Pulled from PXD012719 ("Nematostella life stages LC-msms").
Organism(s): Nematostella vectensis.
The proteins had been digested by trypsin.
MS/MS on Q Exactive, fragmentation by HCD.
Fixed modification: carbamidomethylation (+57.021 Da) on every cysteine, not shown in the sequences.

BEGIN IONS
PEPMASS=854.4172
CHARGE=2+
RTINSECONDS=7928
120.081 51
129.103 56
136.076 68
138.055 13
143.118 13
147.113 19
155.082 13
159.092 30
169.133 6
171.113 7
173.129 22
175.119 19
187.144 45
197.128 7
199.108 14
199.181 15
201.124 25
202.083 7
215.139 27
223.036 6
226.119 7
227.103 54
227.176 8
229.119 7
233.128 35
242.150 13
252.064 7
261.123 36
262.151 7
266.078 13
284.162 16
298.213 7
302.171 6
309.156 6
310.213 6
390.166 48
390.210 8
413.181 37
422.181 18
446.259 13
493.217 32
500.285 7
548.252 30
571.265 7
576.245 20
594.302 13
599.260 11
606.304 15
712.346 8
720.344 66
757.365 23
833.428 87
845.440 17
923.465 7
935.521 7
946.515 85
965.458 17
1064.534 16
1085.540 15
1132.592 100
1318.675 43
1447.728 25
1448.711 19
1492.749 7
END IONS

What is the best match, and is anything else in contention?
YPEWWLLNLACSR
Certainty: confident

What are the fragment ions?
  136.076 immonium Y
  159.092 immonium W
  175.119 y1
  199.108 internal PE-CO
  199.181 internal LL-CO
  227.103 internal PE
  227.176 internal LL
  233.128 a2
  261.123 b2
  262.151 y2
  390.166 b3
  413.181 internal PEW
  422.181 y3
  493.217 y4
  548.252 a4
  576.245 b4
  599.260 internal PEWW
  606.304 y5
  712.346 internal PEWWL
  720.344 y6
  833.428 y7
  946.515 y8
  1132.592 y9
  1318.675 y10
  1447.728 y11

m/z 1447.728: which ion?
The m/z 1447.728 peak is y11, meaning the last 11 residues (EWWLLNLACSR), charge 1+.